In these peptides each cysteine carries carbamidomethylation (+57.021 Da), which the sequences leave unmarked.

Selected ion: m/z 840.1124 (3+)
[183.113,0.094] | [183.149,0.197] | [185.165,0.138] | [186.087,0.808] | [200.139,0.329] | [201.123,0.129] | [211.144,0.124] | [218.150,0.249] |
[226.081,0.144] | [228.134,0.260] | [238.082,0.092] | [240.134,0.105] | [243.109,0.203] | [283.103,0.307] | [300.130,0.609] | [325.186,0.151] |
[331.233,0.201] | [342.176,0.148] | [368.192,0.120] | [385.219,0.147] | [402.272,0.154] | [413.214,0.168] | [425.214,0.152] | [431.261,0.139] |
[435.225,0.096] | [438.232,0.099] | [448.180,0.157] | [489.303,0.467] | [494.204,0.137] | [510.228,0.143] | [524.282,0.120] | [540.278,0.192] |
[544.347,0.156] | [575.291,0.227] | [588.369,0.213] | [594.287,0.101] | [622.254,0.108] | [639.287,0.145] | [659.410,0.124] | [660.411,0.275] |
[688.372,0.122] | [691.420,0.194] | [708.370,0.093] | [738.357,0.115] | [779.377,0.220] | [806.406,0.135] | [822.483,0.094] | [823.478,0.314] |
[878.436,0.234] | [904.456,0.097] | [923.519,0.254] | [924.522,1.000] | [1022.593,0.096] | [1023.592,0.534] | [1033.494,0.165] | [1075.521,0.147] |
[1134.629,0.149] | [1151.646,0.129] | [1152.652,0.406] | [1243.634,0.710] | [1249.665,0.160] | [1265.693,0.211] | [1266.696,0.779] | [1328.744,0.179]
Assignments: {"y(2)": 218.150, "y(4)": 438.232, "y(5)": 575.291, "y(6)": 688.372, "y(8)": 904.456, "y(9)": 1033.494, "y(11)": 1243.634, "y(2)-H2O": 200.139, "y(2)-NH3": 201.123, "a(2)": 185.165}
Call: VLPLNSQPAAGQVPIESELHGYAK
Match confidence: 90%
PTMs: none; Calculated monoisotopic mass: 2517.3227 Da; Intensity explained: 16%; Bonds covered: 7 of 23; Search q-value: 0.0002; Protein's organism: Schistosoma mansoni; Order taken from the database: V1-V13, P14-I15, S17-E18, G21-Y22, A23-K24
Probable second peptide in the scan: GQNLNQVTYAVSALAK (2+), giving b(2) 186.087, b(3) 300.130, y(3) 331.233, y(4) 402.272, b(4) 413.214, y(5) 489.303, y(6) 588.369, y(7) 659.410, y(9) 923.519, y(10) 1022.593

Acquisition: Sample source (organism): Schistosoma mansoni. The protein sample was treated with trypsin for digestion.